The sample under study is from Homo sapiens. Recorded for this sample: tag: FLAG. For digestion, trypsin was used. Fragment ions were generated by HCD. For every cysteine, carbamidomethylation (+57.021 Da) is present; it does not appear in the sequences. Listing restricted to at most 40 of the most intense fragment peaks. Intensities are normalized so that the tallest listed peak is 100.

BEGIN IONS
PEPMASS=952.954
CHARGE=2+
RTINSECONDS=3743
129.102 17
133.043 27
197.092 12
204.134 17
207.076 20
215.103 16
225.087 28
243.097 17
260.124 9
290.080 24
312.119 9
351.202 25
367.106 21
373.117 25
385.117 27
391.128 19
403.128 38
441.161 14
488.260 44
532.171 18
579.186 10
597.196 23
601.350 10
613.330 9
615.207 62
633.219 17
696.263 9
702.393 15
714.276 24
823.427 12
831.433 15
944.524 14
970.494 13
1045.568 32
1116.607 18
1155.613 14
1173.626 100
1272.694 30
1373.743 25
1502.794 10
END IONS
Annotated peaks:
1173.626  y11
615.207  b5-H2O
488.260  y4
403.128  b3
1045.568  y9
1272.694  y12
225.087  b2-H2O
133.043  C(cam) immonium
385.117  b3-H2O
1373.743  y13
351.202  y3
373.117  internal CET-H2O
714.276  b6-H2O
290.080  internal CE
391.128  internal CET
1116.607  y10
532.171  b4
633.219  b5
204.134  y2
129.102  y1-H2O
243.097  b2
215.103  a2
702.393  y6
831.433  y7
1155.613  y11-H2O
944.524  y8
601.350  y5
1502.794  y14
Putative peptide: (ac)-EACETVGATLETLHFGK (confidence 99%)
Modifications: acetylation on the N-terminus | Calculated monoisotopic mass: 1903.8986 Da | Cleavages seen: 14 of 16 | Source protein: Mitogen-activated protein kinase kinase kinase 5 (MAP3K5, Q99683) | Position in protein: 118-134 | Order taken from the database: E1-A2, G16-K17